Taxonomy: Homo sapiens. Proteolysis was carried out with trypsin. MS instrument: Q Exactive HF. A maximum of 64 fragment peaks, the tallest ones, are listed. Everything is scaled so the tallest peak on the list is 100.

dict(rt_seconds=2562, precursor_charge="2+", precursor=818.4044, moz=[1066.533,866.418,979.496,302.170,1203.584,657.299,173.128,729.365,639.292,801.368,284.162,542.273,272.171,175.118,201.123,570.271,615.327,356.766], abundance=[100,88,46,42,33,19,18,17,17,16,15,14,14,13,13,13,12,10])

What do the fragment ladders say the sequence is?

For precursor m/z 818.4044 and charge 2+: neutral mass 1634.794 Da.

The y-ion series, read from the C-terminus, with a start of 19.018 (water plus a proton):
y1 175.118: +156.100 = R
y2 272.171: +97.053 = P
y ion 615.327: +343.156 = a gap that this step does not resolve
y ion 729.365: +114.038 = N
y ion 866.418: +137.053 = H
y ion 979.496: +113.078 = L/I
y ion 1066.533: +87.037 = S
y ion 1203.584: +137.051 = H
Mass difference, last y ion to MH+: 432.22 = a gap that this step does not resolve

b-ion series, N-terminus onward, starting at 1.007 (a proton):
b2 201.123: +200.116 = maybe L/I + S, or T + V; order not shown
b3 302.170: +101.047 = T
b5 570.271: +268.101 = maybe H + M; order not shown
b6 657.299: +87.028 = S

Across the two ladders, b 302.170 to the complement of y 1203.584: 131.05 = M

Together the steps give [200.116 Da]TMHSLHN[343.156 Da]PR, with each open stretch written as its mass. Leu and Ile weigh the same, so both are written L.

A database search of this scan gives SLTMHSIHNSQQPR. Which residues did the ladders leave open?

The gap of 200.116 is SL, calculated 200.116.
The gap of 343.156 is SQQ, calculated 343.149.
Its calculated mass is 1634.795 Da, and the precursor gives 1634.794.

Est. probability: 99%
Marked peaks:
| m/z | ion |
|---|---|
| 173.128 | a2 |
| 175.118 | y1 |
| 201.123 | b2 |
| 272.171 | y2 |
| 284.162 | b3-H2O |
| 302.170 | b3 |
| 542.273 | a5 |
| 570.271 | b5 |
| 615.327 | y5 |
| 639.292 | b6-H2O |
| 657.299 | b6 |
| 729.365 | y6 |
| 866.418 | y7 |
| 979.496 | y8 |
| 1066.533 | y9 |
| 1203.584 | y10 |